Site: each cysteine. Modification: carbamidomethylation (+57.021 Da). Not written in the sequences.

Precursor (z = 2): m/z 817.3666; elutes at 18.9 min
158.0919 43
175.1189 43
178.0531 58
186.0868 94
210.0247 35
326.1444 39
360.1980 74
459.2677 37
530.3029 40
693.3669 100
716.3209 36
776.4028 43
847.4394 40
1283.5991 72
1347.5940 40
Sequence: NATGTDYAM(+15.99)YAVANR - 0.99
Precursor error: -1.0 ppm
Backbone bonds with an ion: 7 of 14
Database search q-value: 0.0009
Observed mass: 1632.719 Da
Order not fixed by the main ion series: N1-A2, G4-M9, A13-N14
Explained peaks: 175.1189 y1, 360.1980 y3, 459.2677 y4, 530.3029 y5, 693.3669 y6, 1347.5940 y12, 186.0868 b2, 776.4028 y7-CH4SO, 847.4394 y8-CH4SO, 1283.5991 y12-CH4SO, 326.1444 b4-H2O, 158.0919 a2

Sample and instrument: Conditions of this sample: material: biological traces on historical clothing; extract: SDS-PAGE single band, trypsin digest. Enzyme used for proteolysis: trypsin. The instrument was Orbitrap Astral.